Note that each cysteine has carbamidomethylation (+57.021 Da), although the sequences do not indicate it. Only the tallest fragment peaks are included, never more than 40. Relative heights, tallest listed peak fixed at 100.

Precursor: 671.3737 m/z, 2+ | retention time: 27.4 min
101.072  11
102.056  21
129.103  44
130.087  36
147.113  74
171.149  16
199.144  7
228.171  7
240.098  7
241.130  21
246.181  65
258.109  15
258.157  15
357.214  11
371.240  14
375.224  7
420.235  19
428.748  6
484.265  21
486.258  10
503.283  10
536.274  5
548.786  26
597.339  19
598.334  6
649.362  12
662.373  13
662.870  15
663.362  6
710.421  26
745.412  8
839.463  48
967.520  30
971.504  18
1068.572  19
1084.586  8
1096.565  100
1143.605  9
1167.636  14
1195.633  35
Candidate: TRLPELEQEVK, probability 99%
Formula: C58H100N16O20 | Theoretical neutral mass: 1340.7300 Da | Mass error: +2.1 ppm | Matched intensity: 93% | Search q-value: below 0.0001 | Protein match: SH3 domain-containing protein (GPY51_09275, A0A6L9JJT0) | Position in protein: 93-103 | Organism: Photorhabdus laumondii | Neutral mass: 1340.733 Da | Residues the ladder does not order: T1-R2, P4-E5
Interpreted peaks: Q immonium 101.072; E immonium 102.056; y(1)-H2O 129.103; y(1)-NH3 130.087; y(1) 147.113; y(2)-H2O 228.171; int. EQ-H2O 240.098; b(2)-NH3 241.130; y(2) 246.181; int. EQ 258.109; b(2) 258.157; y(3)-H2O 357.214; b(3) 371.240; y(3) 375.224; b(7)^2 420.235; b(8)^2 484.265; y(8)^2 486.258; y(4) 503.283; b(9)^2 548.786; b(5) 597.339; b(5) isotope 598.334; precursor-H2O^2 662.373; precursor-H2O^2 isotope 662.870; precursor-H2O^2 2nd isotope 663.362; b(6) 710.421; y(6) 745.412; b(7) 839.463; b(8) 967.520; y(8) 971.504; a(9) 1068.572; y(9) 1084.586; b(9) 1096.565; a(10) 1167.636; b(10) 1195.633

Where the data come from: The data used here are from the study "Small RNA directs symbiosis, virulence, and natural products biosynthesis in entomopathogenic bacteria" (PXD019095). This sample is of Photorhabdus laumondii origin. Cleavage enzyme: trypsin. Measured on Q Exactive.